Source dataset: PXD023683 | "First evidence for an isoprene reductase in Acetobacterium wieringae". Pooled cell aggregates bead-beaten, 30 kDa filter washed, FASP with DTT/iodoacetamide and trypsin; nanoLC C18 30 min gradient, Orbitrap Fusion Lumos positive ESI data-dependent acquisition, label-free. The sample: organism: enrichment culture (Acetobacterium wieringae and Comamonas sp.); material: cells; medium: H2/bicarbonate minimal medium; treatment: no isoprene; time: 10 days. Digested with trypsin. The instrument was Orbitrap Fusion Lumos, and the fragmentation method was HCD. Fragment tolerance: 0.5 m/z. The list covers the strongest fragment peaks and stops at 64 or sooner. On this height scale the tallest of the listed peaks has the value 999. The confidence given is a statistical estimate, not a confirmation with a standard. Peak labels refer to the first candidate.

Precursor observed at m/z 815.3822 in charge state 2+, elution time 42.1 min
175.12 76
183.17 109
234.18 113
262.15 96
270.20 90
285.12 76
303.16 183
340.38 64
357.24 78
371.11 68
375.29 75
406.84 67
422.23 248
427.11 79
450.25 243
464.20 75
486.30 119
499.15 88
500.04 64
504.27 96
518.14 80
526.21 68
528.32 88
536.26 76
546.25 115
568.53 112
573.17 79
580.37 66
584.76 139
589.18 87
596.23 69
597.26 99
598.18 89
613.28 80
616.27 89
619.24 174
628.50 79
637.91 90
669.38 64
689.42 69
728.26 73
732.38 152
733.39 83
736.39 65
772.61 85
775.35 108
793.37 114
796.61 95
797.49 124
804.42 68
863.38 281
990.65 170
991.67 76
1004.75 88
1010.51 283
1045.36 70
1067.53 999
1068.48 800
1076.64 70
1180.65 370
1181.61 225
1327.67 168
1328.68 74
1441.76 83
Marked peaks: y1 175.12 | b3-18 285.12 | b3 303.16 | y3-18 357.24 | y3 375.29 | a4 422.23 | b4 450.25 | y4-18 486.30 | y4 504.27 | b5-17 546.25 | y5 619.24 | y6 732.38 | y6 isotope 733.39 | y7 863.38 | y8 1010.51 | y9 1067.53 | y9 isotope 1068.48 | y10 1180.65 | y10 isotope 1181.61 | y11 1327.67 | y11 isotope 1328.68 | y12 1441.76
Hits: {"TSNFIGFMLDEAER": "confident"}
Modifications: none | Theoretical neutral mass: 1628.7505 Da | Error: -0.4 ppm | Matched intensity: 58% | Cleavages seen: 11 of 13 | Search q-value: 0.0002 | Precursor neutral mass: 1628.750 Da | Order taken from the database: T1-S2, A12-E13